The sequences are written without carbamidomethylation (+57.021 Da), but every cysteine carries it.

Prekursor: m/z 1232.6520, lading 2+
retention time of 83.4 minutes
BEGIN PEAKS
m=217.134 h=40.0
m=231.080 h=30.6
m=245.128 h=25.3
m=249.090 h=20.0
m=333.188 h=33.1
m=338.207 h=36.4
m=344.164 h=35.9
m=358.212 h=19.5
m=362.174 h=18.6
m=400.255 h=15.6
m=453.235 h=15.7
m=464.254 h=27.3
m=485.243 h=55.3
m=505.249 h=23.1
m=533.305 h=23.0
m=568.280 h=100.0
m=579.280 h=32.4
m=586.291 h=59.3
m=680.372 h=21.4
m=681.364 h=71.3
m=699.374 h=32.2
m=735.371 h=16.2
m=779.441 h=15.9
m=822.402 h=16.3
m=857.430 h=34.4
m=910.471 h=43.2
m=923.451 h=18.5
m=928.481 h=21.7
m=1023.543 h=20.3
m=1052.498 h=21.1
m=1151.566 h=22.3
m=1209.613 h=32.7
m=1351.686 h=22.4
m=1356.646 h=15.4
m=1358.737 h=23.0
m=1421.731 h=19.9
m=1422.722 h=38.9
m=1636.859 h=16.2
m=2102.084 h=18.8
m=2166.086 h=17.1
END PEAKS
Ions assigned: y4 = 464.254 | y5 = 579.280 | y7 = 735.371 | y8 = 822.402 | y9 = 923.451 | y10 = 1052.498 | y11 = 1151.566 | y13 = 1351.686 | y14 = 1422.722 | y16 = 1636.859 | y4-CH4SO = 400.255 | b3-NH3 = 338.207
Hits:
1. QILMTLQTIASLVETSGVN[+0.9840]GM[+15.9949]LK [90%]
Formula: C106H186N26O36S2 | Precursor mass error: -2.8 ppm | Explained intensity: 24% | Order not fixed by the main ion series: Q1-Q7, T8-I9, S11-L12, G17-V18, G20-K23

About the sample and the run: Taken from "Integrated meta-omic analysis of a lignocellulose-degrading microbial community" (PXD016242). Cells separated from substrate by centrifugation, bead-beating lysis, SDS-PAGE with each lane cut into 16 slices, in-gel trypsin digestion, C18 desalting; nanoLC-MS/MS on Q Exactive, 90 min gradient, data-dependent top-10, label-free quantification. Conditions of this sample: organism: SEM1b microbial consortium (Ruminiclostridium thermocellum, Coprothermobacter proteolyticus, Methanothermobacter thermautotrophicus and others); material: cells from culture; medium: spruce cellulose medium; time: 23 h. The proteins underwent trypsin digestion. The peptide ions were fragmented by HCD; the mass spectrometer was Q Exactive.